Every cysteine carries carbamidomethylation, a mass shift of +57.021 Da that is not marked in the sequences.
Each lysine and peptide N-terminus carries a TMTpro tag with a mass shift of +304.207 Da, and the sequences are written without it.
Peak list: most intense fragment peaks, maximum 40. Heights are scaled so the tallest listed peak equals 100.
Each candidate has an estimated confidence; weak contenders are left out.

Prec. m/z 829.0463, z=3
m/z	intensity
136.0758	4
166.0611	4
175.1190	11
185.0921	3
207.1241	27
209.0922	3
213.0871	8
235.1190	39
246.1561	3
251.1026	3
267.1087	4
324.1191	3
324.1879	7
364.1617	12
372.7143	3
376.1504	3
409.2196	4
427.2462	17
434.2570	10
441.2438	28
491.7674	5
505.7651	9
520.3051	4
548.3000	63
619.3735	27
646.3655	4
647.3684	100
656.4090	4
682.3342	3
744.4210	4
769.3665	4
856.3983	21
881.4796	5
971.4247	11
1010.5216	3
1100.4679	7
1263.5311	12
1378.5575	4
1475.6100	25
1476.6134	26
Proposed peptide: ENVPHEPDYEDSSCLYAR
Confidence: 0.99
Chemical formula: C100[13C]7H158N26[15N]2O38S
Calculated mass: 2484.1188 Da
Matched intensity: 90%
Backbone bonds with an ion: 16 of 17
Protein: Phosphatase and actin regulator 1 (Phactr1, P62024)
Position in protein: 377-394
Observed mass: 2484.117 Da
Order not fixed by the main ion series: C14-L15
Annotated peaks:
imm Y	136.0758
y(1)	175.1190
internal PD-28	185.0921
internal PH-28	207.1241
internal PD	213.0871
internal PH	235.1190
y(2)	246.1561
internal HE	267.1087
internal PHE	364.1617
internal PDY	376.1504
y(3)	409.2196
b(1)	434.2570
b(5)^2	441.2438
b(6)^2	505.7651
a(2)	520.3051
b(2)	548.3000
a(3)	619.3735
b(3)	647.3684
y(5)	682.3342
b(4)	744.4210
y(6)	769.3665
y(7)	856.3983
b(5)	881.4796
y(8)	971.4247
b(6)	1010.5216
y(9)	1100.4679
y(10)	1263.5311
y(11)	1378.5575
y(12)	1475.6100
y(12) M+1	1476.6134

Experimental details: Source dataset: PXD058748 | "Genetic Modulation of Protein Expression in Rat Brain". Sample: Rattus norvegicus. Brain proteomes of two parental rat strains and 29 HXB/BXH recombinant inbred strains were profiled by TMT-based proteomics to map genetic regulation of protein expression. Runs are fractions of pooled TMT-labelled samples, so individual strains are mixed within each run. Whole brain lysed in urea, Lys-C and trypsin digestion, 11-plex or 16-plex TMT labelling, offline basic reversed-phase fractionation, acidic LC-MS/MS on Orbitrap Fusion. Sample conditions: material: whole brain. The digesting enzyme was trypsin. The mass spectrometer used was Orbitrap Fusion, with HCD as the fragmentation method.